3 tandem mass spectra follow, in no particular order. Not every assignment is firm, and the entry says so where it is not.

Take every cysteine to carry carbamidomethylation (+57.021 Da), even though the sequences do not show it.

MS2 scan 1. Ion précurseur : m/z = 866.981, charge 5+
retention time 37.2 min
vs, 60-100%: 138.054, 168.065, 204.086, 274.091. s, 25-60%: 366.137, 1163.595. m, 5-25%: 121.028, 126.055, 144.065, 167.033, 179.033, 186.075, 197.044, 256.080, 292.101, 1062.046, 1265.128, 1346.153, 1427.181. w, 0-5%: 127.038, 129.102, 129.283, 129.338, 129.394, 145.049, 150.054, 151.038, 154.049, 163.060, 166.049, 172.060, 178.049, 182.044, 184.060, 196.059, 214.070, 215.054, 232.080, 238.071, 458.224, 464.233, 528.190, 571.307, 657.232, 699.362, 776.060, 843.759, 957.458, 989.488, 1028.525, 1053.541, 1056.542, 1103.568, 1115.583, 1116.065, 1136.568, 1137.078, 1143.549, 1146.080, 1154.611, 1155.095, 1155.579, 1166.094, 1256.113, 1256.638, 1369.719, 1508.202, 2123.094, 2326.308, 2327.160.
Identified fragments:
b(4)	458.224
b(5) +L	571.307
b(6) +Q	699.362
b(9) +SLE	1028.525
b(10) +D	1143.549
b(11) +I	1256.638
b(12) +L	1369.719
y(1)-18	129.102
HexNAc fragment oxonium	138.054
HexNAc fragment oxonium	144.065
HexNAc-2H2O oxonium	168.065
HexNAc-H2O oxonium	186.075
HexNAc oxonium	204.086
NeuAc-H2O oxonium	274.091
NeuAc oxonium	292.101
HexHexNAc oxonium	366.137
Hex2HexNAc oxonium	528.190
HexHexNAcNeuAc oxonium	657.232
Y1^3	776.060
Y2^3	843.759
Y0^2	1062.046
Y1^2	1163.595
Y2^2	1265.128
Y3^2	1346.153
Y4^2	1427.181
Y5^2	1508.202
Y0	2123.094
Candidates, best first:
#1 VDKDLQSLEDILHQVENK with an N-glycan of about 2206 Da, composition not settled, taking the precursor as the M+2 isotope peak - 90%
Measured neutral mass: 4329.869 Da

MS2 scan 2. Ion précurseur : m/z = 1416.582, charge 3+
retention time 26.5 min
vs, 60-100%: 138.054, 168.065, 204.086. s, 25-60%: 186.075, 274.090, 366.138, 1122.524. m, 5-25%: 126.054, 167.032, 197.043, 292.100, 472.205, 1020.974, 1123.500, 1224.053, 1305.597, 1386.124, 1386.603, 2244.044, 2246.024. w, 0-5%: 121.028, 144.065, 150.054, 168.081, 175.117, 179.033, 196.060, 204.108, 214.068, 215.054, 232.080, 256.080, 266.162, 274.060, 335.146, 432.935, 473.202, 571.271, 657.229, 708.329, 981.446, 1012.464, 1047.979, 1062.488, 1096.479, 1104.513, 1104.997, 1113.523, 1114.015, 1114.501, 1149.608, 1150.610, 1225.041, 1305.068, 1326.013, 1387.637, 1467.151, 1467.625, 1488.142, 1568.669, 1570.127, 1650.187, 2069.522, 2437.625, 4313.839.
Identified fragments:
y(1) +R	175.117
y(2) +C	335.146
y(3) +H	472.205
y(4) +V	571.271
y(5) +H	708.329
y(7) +CL	981.446
HexNAc fragment oxonium	138.054
HexNAc fragment oxonium	144.065
HexNAc-2H2O oxonium	168.065
HexNAc-H2O oxonium	186.075
HexNAc oxonium	204.086
NeuAc-H2O oxonium	274.090
NeuAc oxonium	292.100
HexHexNAc oxonium	366.138
HexHexNAcNeuAc oxonium	657.229
Y0^2	1020.974
Y1^2	1122.524
Y2^2	1224.053
Y3^2	1305.068
Candidates, best first:
#1 LSDLSIN(+2204.77)STECLHVHCR picked at isotope +2 - 90%
Modifications: an N-glycan of composition HexNAc4Hex5NeuAc2 on N7; Molecular formula: C167H273N33O90S2; Monoisotopic mass: 4244.7241 Da; Backbone bonds with an ion: 6 of 16; Measured neutral mass: 4246.724 Da (M+2 peak); Residues whose order the peaks leave open: L1-E10, C11-L12

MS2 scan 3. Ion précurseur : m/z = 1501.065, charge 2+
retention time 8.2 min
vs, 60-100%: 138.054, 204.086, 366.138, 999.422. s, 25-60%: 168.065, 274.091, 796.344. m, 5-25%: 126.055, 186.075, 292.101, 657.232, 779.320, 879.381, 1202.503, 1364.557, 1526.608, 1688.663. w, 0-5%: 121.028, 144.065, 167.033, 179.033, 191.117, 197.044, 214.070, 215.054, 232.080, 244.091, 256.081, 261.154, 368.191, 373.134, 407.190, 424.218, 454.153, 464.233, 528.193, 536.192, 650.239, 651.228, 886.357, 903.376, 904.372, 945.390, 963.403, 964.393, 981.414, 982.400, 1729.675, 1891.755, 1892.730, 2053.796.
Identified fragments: no assignments
Candidates, best first: unknown
Measured neutral mass: 3000.115 Da

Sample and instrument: Sample from Homo sapiens. The sample: material: cord blood serum; clinical group: HLA-conferred type 1 diabetes risk; time: birth. Cleavage enzyme: trypsin. MS instrument: Q Exactive HF | fragmentation: HCD.